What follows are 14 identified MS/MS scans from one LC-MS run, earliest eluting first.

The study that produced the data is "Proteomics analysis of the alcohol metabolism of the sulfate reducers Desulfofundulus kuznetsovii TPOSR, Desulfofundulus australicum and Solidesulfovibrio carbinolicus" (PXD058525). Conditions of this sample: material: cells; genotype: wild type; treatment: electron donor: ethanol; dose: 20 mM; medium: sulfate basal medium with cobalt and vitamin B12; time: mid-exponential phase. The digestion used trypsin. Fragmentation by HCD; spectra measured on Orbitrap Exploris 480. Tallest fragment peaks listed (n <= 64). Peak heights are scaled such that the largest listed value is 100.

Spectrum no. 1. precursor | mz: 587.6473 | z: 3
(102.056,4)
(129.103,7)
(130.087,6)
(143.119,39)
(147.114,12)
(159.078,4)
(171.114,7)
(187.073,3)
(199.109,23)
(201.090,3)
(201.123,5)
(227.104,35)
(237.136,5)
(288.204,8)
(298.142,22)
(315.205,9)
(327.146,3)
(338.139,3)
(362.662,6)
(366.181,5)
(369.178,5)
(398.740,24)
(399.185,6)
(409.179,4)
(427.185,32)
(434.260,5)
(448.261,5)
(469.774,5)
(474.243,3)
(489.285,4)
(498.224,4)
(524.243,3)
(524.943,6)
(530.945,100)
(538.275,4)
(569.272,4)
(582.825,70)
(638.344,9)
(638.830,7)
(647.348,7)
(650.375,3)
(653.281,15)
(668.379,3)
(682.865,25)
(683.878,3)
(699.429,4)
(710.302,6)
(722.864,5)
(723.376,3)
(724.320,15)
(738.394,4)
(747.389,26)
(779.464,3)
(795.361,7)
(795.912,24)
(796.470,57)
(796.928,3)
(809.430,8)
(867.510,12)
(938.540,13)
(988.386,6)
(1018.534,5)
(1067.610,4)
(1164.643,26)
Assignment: GLPEAEPEAAPERVPAK (confidence 0.99)
Precursor mass error: +5.4 ppm
Backbone bonds with an ion: 10 of 16
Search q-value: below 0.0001
Protein match: Peptidoglycan-binding protein (C3Y92_06160, A0A4P6HJ27)
Identified fragments: imm E at 102.056, y1-H2O at 129.103, y1-NH3 at 130.087, a2 at 143.119, y1 at 147.114, b2 at 171.114, internal PE-CO at 199.109, internal EA at 201.090, y2-NH3 at 201.123, internal PE at 227.104, internal PEA at 298.142, y3 at 315.205, internal PEAA at 369.178, y7^2 at 398.740, internal PEAE at 427.185, y8^2 at 434.260, y9^2 at 469.774, y15^3 at 530.945, y11^2 at 582.825, y12-H2O^2 at 638.344, y12-NH3^2 at 638.830, y12^2 at 647.348, internal PEAEPE at 653.281, y13^2 at 682.865, y14^2 at 747.389, y15^2 at 795.912, y7 at 796.470, y8 at 867.510, y9 at 938.540, y11 at 1164.643

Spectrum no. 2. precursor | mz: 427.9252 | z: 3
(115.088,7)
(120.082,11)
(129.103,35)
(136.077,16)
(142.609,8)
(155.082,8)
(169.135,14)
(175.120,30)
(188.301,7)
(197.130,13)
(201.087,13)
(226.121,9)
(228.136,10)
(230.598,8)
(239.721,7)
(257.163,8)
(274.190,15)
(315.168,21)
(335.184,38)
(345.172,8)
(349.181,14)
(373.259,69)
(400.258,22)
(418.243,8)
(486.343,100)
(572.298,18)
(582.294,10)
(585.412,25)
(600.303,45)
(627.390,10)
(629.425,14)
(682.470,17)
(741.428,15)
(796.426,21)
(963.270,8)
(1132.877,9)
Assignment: AEDKGVPVIVVR (confidence 0.99)
Precursor mass error: +6.6 ppm
Backbone bonds with an ion: 7 of 11
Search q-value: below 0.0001
Protein match: AAA domain-containing protein (C3Y92_09495, A0A4P6HJQ3)
Identified fragments: internal VP-CO at 169.135, y1 at 175.120, internal VP at 197.130, b2 at 201.087, y2-NH3 at 257.163, y2 at 274.190, b7^2 at 349.181, y3 at 373.259, y4 at 486.343, b6-H2O at 582.294, y5 at 585.412, b6 at 600.303, y6 at 682.470, b8 at 796.426

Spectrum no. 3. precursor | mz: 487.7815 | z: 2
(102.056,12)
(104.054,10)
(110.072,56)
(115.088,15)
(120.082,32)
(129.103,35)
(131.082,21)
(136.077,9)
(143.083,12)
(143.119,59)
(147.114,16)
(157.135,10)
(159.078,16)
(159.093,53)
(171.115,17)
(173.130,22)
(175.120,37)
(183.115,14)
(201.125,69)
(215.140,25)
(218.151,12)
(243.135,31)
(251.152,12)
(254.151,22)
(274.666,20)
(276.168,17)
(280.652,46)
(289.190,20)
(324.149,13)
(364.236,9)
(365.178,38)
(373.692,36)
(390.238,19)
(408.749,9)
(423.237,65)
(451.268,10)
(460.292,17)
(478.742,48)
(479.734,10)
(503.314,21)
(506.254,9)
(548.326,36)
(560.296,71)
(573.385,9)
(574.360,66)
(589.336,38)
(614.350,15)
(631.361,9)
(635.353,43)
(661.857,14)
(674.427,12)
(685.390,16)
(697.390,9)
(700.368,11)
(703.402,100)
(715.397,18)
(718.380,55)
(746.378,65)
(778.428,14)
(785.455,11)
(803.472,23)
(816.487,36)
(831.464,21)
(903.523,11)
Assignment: ASLEALTAAK (confidence 0.99)
Precursor mass error: +4.1 ppm
Backbone bonds with an ion: 8 of 9
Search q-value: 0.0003
Protein match: Electron transfer flavoprotein subunit alpha (C3Y92_01760, A0A4P6HI49)
Identified fragments: imm E at 102.056, y1-H2O at 129.103, a2 at 131.082, y1 at 147.114, b2 at 159.078, y2-NH3 at 201.125, y2 at 218.151, b3-H2O at 254.151, y3 at 289.190, y4 at 390.238, y8^2 at 408.749, y6 at 574.360, y7-H2O at 685.390, y7 at 703.402, y8 at 816.487, y9 at 903.523

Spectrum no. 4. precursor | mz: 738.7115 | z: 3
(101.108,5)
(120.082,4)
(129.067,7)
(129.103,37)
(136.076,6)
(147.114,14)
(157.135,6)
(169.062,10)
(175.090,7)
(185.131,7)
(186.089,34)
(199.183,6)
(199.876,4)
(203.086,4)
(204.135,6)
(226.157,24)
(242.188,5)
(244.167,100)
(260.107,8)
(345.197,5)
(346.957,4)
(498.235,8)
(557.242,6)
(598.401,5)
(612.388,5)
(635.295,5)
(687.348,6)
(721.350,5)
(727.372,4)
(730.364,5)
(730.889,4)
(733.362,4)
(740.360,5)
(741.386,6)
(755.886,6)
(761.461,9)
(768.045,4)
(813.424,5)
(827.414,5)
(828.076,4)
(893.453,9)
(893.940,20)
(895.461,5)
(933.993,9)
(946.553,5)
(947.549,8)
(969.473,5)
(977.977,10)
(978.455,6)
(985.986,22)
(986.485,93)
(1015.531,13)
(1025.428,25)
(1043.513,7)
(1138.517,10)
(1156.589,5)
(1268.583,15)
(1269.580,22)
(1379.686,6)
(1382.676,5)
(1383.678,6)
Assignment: GQYGSVLKLPADEDERPDPK (confidence 0.90)
Precursor mass error: +7.3 ppm
Backbone bonds with an ion: 4 of 19
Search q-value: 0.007
Protein match: NAD-dependent dehydratase (C3Y92_20260, A0A4P6HVQ3)
Identified fragments: imm K at 101.108, y1-H2O at 129.103, imm Y at 136.076, y1 at 147.114, b2-NH3 at 169.062, b2 at 186.089, y2-H2O at 226.157, y2 at 244.167, internal DERP at 498.235, b7-H2O at 687.348, b18^2 at 985.986, y11 at 1268.583, y11+i at 1269.580

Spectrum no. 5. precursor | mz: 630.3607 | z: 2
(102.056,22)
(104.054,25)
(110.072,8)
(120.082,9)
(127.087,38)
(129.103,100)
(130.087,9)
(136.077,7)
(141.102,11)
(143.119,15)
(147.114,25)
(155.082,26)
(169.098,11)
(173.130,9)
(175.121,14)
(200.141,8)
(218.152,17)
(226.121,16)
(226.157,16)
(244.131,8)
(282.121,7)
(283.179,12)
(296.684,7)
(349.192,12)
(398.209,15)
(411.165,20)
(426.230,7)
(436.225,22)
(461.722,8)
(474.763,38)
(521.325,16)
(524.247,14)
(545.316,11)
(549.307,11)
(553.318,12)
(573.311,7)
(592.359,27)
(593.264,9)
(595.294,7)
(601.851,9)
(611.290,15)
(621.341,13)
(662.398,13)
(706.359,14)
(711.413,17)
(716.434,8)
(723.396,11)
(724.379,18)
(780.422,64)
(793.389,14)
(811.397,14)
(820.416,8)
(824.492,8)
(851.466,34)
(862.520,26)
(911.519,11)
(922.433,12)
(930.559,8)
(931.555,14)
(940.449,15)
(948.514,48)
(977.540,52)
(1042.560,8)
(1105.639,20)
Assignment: GPKDSLLISMAK (confidence 0.99)
Precursor mass error: +9.0 ppm
Backbone bonds with an ion: 10 of 11
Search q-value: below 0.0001
Protein match: Methyl-accepting chemotaxis protein (C3Y92_00965, A0A4P6HHR0)
Identified fragments: imm M at 104.054, a2 at 127.087, y1-H2O at 129.103, y1-NH3 at 130.087, y1 at 147.114, b2 at 155.082, y2-H2O at 200.141, y2 at 218.152, b3 at 283.179, y3 at 349.192, b4 at 398.209, y4 at 436.225, y5 at 549.307, y10^2 at 553.318, y11^2 at 601.851, precursor-H2O^2 at 621.341, y6 at 662.398, b7 at 711.413, b8 at 824.492, y8 at 862.520, b9 at 911.519, y9 at 977.540, b10 at 1042.560, y10 at 1105.639
Further peaks fit a co-eluting peptide: GSHELSLSEPAGMAAFRK, charge 3, m/z 629.99; its peaks: b3 at 282.121, b4 at 411.165, y4 at 521.325, b5 at 524.247, y5 at 592.359, y7 at 780.422, b8 at 811.397, y8 at 851.466, b9 at 940.449, y9 at 948.514

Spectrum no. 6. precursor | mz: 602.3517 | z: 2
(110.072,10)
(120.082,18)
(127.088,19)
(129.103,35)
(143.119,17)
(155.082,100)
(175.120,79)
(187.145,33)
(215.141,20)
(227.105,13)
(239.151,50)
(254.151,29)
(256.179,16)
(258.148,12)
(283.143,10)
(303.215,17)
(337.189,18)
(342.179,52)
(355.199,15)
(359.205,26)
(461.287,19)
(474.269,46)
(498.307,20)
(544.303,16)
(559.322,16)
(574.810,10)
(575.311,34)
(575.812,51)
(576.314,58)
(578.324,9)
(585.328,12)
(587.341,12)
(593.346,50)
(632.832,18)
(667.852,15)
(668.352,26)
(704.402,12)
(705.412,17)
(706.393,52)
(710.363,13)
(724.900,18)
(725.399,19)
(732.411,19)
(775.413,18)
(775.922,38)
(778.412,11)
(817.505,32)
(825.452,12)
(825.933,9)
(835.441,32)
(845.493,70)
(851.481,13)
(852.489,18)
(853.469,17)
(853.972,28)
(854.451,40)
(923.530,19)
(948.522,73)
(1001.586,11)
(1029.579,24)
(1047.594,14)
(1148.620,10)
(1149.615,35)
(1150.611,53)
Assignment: VRLEFSIPSR (confidence 0.99)
Precursor mass error: +9.7 ppm
Backbone bonds with an ion: 7 of 9
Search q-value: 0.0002
Protein match: Large ribosomal subunit assembly factor BipA (typA, A0A4P6HLH3)
Identified fragments: imm F at 120.082, y1 at 175.120, b2-NH3 at 239.151, b2 at 256.179, y3-NH3 at 342.179, y3 at 359.205, b4 at 498.307, y9-NH3^2 at 544.303, y5 at 559.322, precursor-H2O^2 at 593.346, y6 at 706.393, b6 at 732.411, y7 at 835.441, b7 at 845.493, y8 at 948.522, a9 at 1001.586, b9 at 1029.579

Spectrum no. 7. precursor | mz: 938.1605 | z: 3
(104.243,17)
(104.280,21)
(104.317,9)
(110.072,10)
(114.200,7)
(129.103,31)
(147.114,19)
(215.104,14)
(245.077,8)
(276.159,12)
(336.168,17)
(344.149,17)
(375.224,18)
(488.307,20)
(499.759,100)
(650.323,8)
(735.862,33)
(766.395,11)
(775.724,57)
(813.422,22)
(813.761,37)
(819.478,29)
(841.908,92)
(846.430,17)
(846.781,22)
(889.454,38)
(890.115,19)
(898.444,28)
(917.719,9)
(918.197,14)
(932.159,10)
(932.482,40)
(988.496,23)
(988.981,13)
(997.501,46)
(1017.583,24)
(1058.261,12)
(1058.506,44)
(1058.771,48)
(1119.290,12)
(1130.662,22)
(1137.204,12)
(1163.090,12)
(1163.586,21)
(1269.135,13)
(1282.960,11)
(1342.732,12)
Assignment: RRNEDVIDLGMGNPDLPTPPHIVEK (confidence 0.90)
Precursor mass error: +9.2 ppm
Backbone bonds with an ion: 11 of 24
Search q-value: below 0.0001
Protein match: Aminotransferase (C3Y92_13280, A0A4P6HN30)
Identified fragments: imm H at 110.072, y1-H2O at 129.103, y1 at 147.114, internal DV at 215.104, internal ED at 245.077, y2 at 276.159, b5^2 at 336.168, internal EDV at 344.149, y3 at 375.224, y4 at 488.307, b8^2 at 499.759, b11^2 at 650.323, b13^2 at 735.862, y7 at 819.478, b15^2 at 841.908, b16-H2O^2 at 889.454, b16^2 at 898.444, precursor-H2O^3 at 932.159, precursor-NH3^3 at 932.482, b18-H2O^2 at 988.496, b18-NH3^2 at 988.981, b18^2 at 997.501, y9 at 1017.583, y10 at 1130.662, b21^2 at 1163.090, b21^2+i at 1163.586, b23^2 at 1269.135, y12 at 1342.732

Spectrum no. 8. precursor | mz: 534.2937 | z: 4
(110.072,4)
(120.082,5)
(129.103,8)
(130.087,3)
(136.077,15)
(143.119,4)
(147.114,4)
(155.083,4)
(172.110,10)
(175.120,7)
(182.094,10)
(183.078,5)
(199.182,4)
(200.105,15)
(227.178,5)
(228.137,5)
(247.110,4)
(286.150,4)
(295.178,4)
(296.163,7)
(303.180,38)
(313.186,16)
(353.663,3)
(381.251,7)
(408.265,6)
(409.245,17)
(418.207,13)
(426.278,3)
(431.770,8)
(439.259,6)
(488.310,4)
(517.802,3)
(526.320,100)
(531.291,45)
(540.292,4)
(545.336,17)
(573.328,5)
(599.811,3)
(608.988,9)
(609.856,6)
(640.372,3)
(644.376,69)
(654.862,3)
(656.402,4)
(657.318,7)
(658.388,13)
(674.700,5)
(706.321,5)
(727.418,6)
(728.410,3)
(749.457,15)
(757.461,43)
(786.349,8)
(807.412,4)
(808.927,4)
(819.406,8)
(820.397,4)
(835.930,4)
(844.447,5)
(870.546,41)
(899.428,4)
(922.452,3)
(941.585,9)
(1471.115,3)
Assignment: IPVHAADDPENIVGIVYRR (confidence 0.99)
Precursor mass error: +5.9 ppm
Backbone bonds with an ion: 10 of 18
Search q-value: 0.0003
Protein match: HlyC/CorC family transporter (C3Y92_10840, A0A4P6HKJ2)
Identified fragments: imm H at 110.072, imm Y at 136.077, y1 at 175.120, b6^2 at 295.178, y7^2 at 431.770, y11^3 at 439.259, y8^2 at 488.310, y9^2 at 545.336, y16^3 at 608.988, y10^2 at 609.856, y11^2 at 658.388, y14^2 at 808.927, b8 at 819.406, y15-NH3^2 at 835.930, y15^2 at 844.447

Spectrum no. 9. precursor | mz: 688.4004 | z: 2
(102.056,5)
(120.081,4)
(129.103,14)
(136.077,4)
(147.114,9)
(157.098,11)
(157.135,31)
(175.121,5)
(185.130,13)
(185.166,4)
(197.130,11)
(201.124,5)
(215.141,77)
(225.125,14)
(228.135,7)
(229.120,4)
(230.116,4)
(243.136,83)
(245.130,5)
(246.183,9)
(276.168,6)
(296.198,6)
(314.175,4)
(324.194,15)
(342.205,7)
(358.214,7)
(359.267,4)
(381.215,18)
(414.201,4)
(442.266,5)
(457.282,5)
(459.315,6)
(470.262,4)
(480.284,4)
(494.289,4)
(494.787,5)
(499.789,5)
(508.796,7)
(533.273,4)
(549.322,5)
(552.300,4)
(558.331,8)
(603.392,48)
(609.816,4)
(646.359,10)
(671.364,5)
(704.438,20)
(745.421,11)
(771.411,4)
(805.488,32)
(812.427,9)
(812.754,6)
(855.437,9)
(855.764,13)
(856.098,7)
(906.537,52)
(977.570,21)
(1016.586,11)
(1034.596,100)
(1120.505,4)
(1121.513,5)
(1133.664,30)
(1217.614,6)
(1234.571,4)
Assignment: ELVGATTTPFIVK (confidence 0.99)
Precursor mass error: +7.5 ppm
Backbone bonds with an ion: 10 of 12
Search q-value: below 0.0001
Protein match: Alpha-hydroxy-acid oxidizing enzyme (C3Y92_10185, A0A4P6HLU6)
Identified fragments: a1 at 102.056, imm F at 120.081, y1-H2O at 129.103, y1 at 147.114, internal VG at 157.098, a2 at 215.141, b2-H2O at 225.125, internal VGA at 228.135, internal GAT at 230.116, b2 at 243.136, internal PF at 245.130, y2 at 246.183, b3-H2O at 324.194, b3 at 342.205, internal PFI at 358.214, y3 at 359.267, b4-H2O at 381.215, a5 at 442.266, internal PFIV at 457.282, b5 at 470.262, y9-H2O^2 at 480.284, y10-H2O^2 at 508.796, y11-H2O^2 at 558.331, y5 at 603.392, y6 at 704.438, y7 at 805.488, y8 at 906.537, y9 at 977.570, y10-H2O at 1016.586, y10 at 1034.596, y11 at 1133.664
Further peaks fit a co-eluting peptide: AIEYEVERQADILDDGGKVIQETR, charge 4, m/z 687.61; its peaks: y1 at 175.121, b2 at 185.130, y2 at 276.168, b3 at 314.175, y4 at 533.273, y5 at 646.359, y6 at 745.421, y11 at 1217.614

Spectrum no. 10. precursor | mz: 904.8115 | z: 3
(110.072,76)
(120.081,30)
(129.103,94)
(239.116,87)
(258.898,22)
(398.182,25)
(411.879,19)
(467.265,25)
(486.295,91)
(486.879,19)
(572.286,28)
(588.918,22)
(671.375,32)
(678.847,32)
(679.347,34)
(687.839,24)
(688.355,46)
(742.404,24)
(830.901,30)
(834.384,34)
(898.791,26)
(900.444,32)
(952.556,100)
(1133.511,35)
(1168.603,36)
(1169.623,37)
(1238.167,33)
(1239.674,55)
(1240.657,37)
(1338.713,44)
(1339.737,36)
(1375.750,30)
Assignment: HTLGYFDNANKLVADTPLAGQPLEK (confidence 0.90)
Precursor mass error: +7.7 ppm
Backbone bonds with an ion: 11 of 24
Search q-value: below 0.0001
Protein match: Superoxide dismutase (C3Y92_01980, A0A4P6HH44)
Identified fragments: imm H at 110.072, imm F at 120.081, y1-H2O at 129.103, b2 at 239.116, internal PLAGQ at 467.265, y4 at 486.295, b5 at 572.286, y6 at 671.375, b12-H2O^2 at 678.847, b12-NH3^2 at 679.347, b12^2 at 687.839, y7 at 742.404, b7 at 834.384, precursor-H2O^3 at 898.791, y9 at 952.556, b10 at 1133.511, y11 at 1168.603, y12 at 1239.674, y13 at 1338.713

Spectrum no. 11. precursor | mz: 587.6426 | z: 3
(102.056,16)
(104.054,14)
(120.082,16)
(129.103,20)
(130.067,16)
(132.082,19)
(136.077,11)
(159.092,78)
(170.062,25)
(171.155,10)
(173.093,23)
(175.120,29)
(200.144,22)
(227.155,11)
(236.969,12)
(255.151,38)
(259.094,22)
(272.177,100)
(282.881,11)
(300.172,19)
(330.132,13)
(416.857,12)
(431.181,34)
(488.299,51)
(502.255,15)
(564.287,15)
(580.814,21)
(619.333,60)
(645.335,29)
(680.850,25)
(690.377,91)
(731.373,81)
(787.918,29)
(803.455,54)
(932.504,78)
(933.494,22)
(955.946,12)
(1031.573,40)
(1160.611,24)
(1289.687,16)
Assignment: WLTAEEVELAMGQKR (confidence 0.99)
Precursor mass error: +7.5 ppm
Backbone bonds with an ion: 12 of 14
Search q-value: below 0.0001
Protein match: Beta sliding clamp (C3Y92_00010, A0A4P6HEX7)
Identified fragments: imm E at 102.056, imm M at 104.054, imm W at 159.092, internal TA at 173.093, y1 at 175.120, internal EE at 259.094, a2 at 272.177, b2 at 300.172, internal AEE at 330.132, internal TAEE at 431.181, y4 at 488.299, y10^2 at 580.814, y5 at 619.333, y11^2 at 645.335, y12^2 at 680.850, y6 at 690.377, y13^2 at 731.373, y14^2 at 787.918, y7 at 803.455, y8 at 932.504, y9 at 1031.573, y10 at 1160.611

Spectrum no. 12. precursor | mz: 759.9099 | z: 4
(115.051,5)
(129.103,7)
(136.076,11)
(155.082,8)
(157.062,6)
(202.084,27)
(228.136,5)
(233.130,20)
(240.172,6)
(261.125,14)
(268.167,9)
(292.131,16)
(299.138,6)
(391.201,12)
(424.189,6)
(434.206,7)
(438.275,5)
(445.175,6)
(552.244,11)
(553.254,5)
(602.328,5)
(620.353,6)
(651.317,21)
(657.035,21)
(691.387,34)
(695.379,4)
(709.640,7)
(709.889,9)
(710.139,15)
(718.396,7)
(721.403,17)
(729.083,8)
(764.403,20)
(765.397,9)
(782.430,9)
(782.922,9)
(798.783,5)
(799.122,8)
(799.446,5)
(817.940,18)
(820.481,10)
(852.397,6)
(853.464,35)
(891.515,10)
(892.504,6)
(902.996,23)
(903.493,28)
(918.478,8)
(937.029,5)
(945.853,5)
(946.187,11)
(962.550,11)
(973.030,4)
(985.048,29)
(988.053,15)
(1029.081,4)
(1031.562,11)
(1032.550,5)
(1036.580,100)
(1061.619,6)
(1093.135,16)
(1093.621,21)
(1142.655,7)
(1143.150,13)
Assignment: SNPYYQVLPGIVAAQMDKVAAVTGRPYK (confidence 0.99)
Precursor mass error: +6.7 ppm
Backbone bonds with an ion: 17 of 27
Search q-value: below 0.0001
Protein match: Pyruvate:ferredoxin oxidoreductase (nifJ, A0A4P6HK05)
Identified fragments: y1-H2O at 129.103, imm Y at 136.076, internal PG at 155.082, b2 at 202.084, internal QV at 228.136, internal PY-CO at 233.130, internal PY at 261.125, internal LPG at 268.167, internal YQ at 292.131, b3 at 299.138, internal YQV at 391.201, internal PYY at 424.189, internal QVLP at 438.275, b4-NH3 at 445.175, y5 at 620.353, internal PYYQV at 651.317, y20^3 at 691.387, y26^4 at 709.640, y13-NH3^2 at 709.889, y13^2 at 718.396, y6 at 721.403, y21^3 at 729.083, internal PYYQVL at 764.403, y14^2 at 782.430, y15^2 at 817.940, y7 at 820.481, b7 at 852.397, y16^2 at 853.464, y8 at 891.515, y17^2 at 902.996, y17^2+i at 903.493, y26^3 at 945.853, y26^3+i at 946.187, y9 at 962.550, y19^2 at 988.053, y20^2 at 1036.580, y10 at 1061.619, y22^2 at 1142.655, y22^2+i at 1143.150

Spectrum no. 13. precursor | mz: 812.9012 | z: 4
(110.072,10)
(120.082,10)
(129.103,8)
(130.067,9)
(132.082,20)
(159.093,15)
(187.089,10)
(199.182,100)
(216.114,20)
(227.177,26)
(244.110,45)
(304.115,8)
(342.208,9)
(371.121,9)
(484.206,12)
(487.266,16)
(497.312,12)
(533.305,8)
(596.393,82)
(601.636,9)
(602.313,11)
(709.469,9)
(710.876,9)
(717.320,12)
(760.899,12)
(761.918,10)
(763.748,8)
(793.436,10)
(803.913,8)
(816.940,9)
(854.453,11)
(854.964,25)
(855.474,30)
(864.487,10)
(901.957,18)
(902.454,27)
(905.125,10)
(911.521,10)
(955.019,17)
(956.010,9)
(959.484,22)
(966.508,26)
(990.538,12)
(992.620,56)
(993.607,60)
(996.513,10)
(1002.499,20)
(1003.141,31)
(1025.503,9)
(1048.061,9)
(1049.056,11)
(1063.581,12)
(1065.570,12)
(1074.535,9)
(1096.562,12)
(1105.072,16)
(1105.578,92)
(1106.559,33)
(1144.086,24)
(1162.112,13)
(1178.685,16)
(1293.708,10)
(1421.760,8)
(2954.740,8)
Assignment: GWEYAFAHPEEALDIVMSHVSAAHLPTNR (confidence 0.90)
Precursor mass error: +7.6 ppm
Backbone bonds with an ion: 9 of 28
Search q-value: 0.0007
Protein match: Thiamine pyrimidine synthase (C3Y92_16135, A0A4P6HNN1)
Identified fragments: imm H at 110.072, imm F at 120.082, imm W at 159.093, a2 at 216.114, b2 at 244.110, y4 at 487.266, y10^2 at 533.305, y15^2 at 816.940, y25^3 at 905.125, y26^3 at 959.484, y9 at 966.508, y27^3 at 1002.499, b28^3 at 1025.503, y21^2 at 1144.086

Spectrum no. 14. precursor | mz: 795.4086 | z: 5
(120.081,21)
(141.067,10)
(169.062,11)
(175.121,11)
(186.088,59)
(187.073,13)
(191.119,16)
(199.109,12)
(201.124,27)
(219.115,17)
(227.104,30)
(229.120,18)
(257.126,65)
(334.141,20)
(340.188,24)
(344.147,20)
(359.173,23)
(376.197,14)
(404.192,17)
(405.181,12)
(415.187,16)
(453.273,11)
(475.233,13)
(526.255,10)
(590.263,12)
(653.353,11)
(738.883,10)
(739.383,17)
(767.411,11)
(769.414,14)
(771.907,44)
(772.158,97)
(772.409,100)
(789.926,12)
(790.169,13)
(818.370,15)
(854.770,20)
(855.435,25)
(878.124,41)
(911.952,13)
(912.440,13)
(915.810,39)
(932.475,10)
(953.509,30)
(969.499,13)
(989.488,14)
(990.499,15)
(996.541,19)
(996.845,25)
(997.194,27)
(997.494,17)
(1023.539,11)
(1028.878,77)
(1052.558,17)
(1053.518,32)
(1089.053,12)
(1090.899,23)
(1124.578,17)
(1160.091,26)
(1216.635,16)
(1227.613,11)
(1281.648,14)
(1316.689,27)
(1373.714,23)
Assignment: ANAFADIDAPELIAEIAAAKDASIDHLEELFEEFKR (confidence 0.99)
Precursor mass error: +6.9 ppm
Backbone bonds with an ion: 19 of 35
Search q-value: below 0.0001
Protein match: (Fe-S)-binding protein (C3Y92_09480, A0A4P6HN49)
Identified fragments: imm F at 120.081, b2-NH3 at 169.062, y1 at 175.121, b2 at 186.088, internal AD at 187.073, internal AF-CO at 191.119, internal PE-CO at 199.109, internal SI at 201.124, internal AF at 219.115, internal PE at 227.104, internal DI at 229.120, b3 at 257.126, internal FAD at 334.141, internal PEL at 340.188, internal DID at 344.147, b4 at 404.192, internal AFAD at 405.181, internal ADID at 415.187, internal PELI at 453.273, b5 at 475.233, b6 at 590.263, internal PELIAE at 653.353, y11^2 at 738.883, y11^2+i at 739.383, b8 at 818.370, y6 at 855.435, y23^3 at 878.124, y24^3 at 915.810, y25^3 at 953.509, y16^2 at 989.488, y27^3 at 1028.878, y28^3 at 1052.558, y18^2 at 1089.053, y29^3 at 1090.899, y19^2 at 1124.578, y20^2 at 1160.091, y21^2 at 1216.635, y23^2 at 1316.689